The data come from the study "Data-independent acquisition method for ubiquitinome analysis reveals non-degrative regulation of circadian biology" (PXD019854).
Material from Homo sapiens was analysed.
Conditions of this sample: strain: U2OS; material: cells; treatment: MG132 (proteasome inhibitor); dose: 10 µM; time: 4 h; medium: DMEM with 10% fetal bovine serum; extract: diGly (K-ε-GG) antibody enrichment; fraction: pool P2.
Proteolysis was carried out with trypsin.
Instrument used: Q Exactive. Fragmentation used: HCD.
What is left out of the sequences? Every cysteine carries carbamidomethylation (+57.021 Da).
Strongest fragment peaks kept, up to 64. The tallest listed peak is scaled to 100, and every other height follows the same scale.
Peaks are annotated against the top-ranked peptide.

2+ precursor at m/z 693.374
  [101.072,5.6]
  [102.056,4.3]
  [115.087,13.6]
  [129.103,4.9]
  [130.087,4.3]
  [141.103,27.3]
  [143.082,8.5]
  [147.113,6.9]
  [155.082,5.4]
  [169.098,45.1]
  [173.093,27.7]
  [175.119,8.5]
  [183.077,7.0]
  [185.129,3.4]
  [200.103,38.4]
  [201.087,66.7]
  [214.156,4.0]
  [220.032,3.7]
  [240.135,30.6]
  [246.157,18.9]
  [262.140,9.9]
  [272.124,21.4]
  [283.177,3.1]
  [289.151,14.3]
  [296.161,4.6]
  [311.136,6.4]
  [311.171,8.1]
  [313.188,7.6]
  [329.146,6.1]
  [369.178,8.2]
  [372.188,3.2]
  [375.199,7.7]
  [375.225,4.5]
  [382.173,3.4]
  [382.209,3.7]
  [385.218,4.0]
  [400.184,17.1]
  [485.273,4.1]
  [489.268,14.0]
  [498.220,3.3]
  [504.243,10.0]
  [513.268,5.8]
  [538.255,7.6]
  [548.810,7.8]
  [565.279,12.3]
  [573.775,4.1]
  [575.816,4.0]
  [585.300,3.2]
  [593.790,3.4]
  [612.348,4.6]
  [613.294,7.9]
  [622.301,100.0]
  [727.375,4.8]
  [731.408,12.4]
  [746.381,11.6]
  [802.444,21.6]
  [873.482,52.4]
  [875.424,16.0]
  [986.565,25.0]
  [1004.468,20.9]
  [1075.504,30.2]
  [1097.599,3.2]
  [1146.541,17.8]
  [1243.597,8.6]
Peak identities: {"147.113": "y1", "262.140": "y2", "375.225": "y3", "489.268": "y4", "731.408": "y5", "802.444": "y6", "873.482": "y7", "986.565": "y8", "201.087": "b2", "272.124": "b3", "400.184": "b4", "513.268": "b5", "129.103": "y1-H2O", "130.087": "y1-NH3", "485.273": "y8-NH3++", "1097.599": "y9-NH3", "548.810": "y9-H2O++", "183.077": "b2-H2O", "382.173": "b4-H2O", "173.093": "a2", "372.188": "a4", "311.136": "internal EAQ-H2O", "313.188": "internal AQI", "329.146": "internal EAQ", "385.218": "internal AAK(+114.04)", "585.300": "internal K(+114.04)NLD", "101.072": "imm(Q)", "102.056": "imm(E)"}
Proposed peptides:
  AEAQIAAK(+114.04)NLDK, 0.99
Modifications: a diglycine remnant of ubiquitin on K8
Elemental formula: C58H100N18O21
Share of listed intensity explained: 41%
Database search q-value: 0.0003
Protein: Aspartate aminotransferase, mitochondrial (GOT2, P00505)
Location: 83-94
Species: Homo sapiens